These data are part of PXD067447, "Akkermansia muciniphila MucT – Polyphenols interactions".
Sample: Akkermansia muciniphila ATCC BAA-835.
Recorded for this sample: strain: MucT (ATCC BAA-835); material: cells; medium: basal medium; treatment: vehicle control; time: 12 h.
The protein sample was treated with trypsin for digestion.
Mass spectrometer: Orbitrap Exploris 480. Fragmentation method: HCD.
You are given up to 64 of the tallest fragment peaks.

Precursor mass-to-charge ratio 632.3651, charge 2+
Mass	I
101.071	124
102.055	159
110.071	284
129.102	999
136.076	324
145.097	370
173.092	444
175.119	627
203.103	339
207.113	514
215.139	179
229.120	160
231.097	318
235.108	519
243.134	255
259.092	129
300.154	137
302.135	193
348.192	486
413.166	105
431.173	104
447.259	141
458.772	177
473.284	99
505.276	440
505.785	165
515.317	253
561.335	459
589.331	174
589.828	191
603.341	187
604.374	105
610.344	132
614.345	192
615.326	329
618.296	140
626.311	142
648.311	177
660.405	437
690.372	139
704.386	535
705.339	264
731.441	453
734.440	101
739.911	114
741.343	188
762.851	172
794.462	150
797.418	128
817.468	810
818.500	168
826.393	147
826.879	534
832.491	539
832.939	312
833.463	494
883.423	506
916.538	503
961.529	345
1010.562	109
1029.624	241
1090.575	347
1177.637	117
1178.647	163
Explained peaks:
110.071 → immonium H
136.076 → immonium Y
175.119 → y1+
207.113 → a2+
235.108 → b2+
348.192 → b3+
447.259 → b4+
458.772 → y7++
515.317 → y8++
603.341 → y4+
704.386 → y5+
817.468 → y6+
916.538 → y7+
1029.624 → y8+
First choice: SFLVITHYKR
Confidence: confident, 99%
Calculated mass: 1262.7135 Da | Mass error: +1.7 ppm | Explained intensity: 31% | Source protein: FeS assembly ATPase SufC (Amuc_0487, B2UNV5) | Taxon: Akkermansia muciniphila | Neutral mass: 1262.716 Da | Order taken from the database: S1-F2, H7-K9